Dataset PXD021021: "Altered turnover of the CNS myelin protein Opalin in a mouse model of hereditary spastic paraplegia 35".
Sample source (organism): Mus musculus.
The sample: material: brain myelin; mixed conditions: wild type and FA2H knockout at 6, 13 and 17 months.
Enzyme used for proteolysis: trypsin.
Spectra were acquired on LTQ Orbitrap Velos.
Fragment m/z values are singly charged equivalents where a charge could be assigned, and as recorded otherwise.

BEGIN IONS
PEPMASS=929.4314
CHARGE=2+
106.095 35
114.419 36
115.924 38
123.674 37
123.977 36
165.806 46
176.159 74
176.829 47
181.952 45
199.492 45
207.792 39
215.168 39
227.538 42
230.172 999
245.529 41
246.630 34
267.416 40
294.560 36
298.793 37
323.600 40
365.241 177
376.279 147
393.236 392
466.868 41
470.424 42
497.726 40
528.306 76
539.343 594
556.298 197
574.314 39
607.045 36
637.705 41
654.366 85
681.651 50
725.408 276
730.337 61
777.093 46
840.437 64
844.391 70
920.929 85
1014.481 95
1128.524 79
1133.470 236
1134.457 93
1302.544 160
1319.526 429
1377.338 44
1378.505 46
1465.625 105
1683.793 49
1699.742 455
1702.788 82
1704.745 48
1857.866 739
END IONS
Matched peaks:
- y1, 376.28
- y2, 539.34
- y3, 654.37
- y4, 725.41
- y5, 840.44
- y6, 1014.48
- y7, 1128.52
- y9, 1465.63
- b1, 393.24
- b2, 556.30
- b3, 730.34
- b4, 844.39
- b6, 1133.47
- b8, 1319.53
- a1, 365.24
- a2, 528.31
- precursor-NH3 2+, 920.93
- precursor, 1857.87
- whole tag, 230.17
Leading candidate: (tmt)-YYC(pam)NC(pam)DADYK(tmt)
How sure: 0.99
Modifications: a TMT 6/10/11-plex tag on the N-terminus, propionamide on C3, propionamide on C5 and a TMT 6/10/11-plex tag on K10; Formula: C76[13C]8H122N16[15N]2O25S2; Error: +0.2 ppm; Matched intensity: 70%; Bond coverage: 9 of 9; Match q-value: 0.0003; Protein match: Contactin-associated protein-like 2 (Cntnap2, Q9CPW0); Protein positions: 741-750; Organism: Mus musculus; Order taken from the database: none